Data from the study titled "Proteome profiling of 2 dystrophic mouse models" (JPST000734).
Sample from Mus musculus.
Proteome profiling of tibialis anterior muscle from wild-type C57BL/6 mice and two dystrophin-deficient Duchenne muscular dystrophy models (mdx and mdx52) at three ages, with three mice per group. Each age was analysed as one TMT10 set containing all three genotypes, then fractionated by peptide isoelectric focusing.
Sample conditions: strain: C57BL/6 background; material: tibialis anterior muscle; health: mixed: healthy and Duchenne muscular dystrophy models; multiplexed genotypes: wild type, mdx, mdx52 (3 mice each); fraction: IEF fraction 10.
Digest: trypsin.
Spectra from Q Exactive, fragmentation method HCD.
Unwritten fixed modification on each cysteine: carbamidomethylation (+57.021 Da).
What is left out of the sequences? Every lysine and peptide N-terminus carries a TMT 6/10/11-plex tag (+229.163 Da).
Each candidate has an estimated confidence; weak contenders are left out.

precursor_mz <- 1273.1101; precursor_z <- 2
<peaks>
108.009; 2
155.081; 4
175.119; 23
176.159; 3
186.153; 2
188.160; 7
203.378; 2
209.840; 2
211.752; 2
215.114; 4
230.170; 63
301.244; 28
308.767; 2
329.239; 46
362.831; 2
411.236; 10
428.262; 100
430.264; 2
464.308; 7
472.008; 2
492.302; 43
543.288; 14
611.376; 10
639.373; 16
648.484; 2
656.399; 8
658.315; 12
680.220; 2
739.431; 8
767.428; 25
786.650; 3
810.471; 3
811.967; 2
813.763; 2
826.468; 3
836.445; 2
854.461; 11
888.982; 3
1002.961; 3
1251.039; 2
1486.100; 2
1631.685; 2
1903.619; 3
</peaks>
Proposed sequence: VYFQSPPGAAGEGPGGADDDGPVR
Confidence: 90%
Modified residues: only the fixed ones | Monoisotopic mass: 2544.2084 Da | Bonds covered: 9 of 23 | Species: Mus musculus | Observed mass: 2544.206 Da
Assigned peaks:
175.119 → y1
428.262 → y4
543.288 → y5
658.315 → y6
329.239 → b1
492.302 → b2
639.373 → b3
767.428 → b4
854.461 → b5
411.236 → y4-NH3
836.445 → b5-H2O
301.244 → a1
464.308 → a2
611.376 → a3
739.431 → a4
826.468 → a5
155.081 → internal-PG
230.170 → tag ion